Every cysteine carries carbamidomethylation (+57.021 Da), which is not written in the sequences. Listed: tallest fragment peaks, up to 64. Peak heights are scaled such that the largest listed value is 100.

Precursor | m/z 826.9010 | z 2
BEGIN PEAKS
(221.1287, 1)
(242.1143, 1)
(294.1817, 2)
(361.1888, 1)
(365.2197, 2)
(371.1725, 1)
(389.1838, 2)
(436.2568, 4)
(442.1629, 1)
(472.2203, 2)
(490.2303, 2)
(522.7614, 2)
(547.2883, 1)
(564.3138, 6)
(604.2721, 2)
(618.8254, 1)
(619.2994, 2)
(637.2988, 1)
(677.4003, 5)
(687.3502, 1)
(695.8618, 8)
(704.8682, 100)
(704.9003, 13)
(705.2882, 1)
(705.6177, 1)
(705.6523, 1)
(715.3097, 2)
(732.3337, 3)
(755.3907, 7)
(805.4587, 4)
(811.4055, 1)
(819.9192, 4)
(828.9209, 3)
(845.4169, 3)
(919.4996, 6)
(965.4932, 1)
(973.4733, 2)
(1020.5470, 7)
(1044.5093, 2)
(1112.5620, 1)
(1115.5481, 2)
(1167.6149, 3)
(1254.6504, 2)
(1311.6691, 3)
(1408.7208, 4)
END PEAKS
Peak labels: none
First choice: no reliable match
Observed mass: 1651.787 Da

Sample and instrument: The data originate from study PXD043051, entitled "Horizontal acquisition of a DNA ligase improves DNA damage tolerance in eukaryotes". Origin (species): Adineta vaga. Sample conditions: material: whole animal soluble protein extract. The digesting enzyme was trypsin. Source instrument: timsTOF Pro.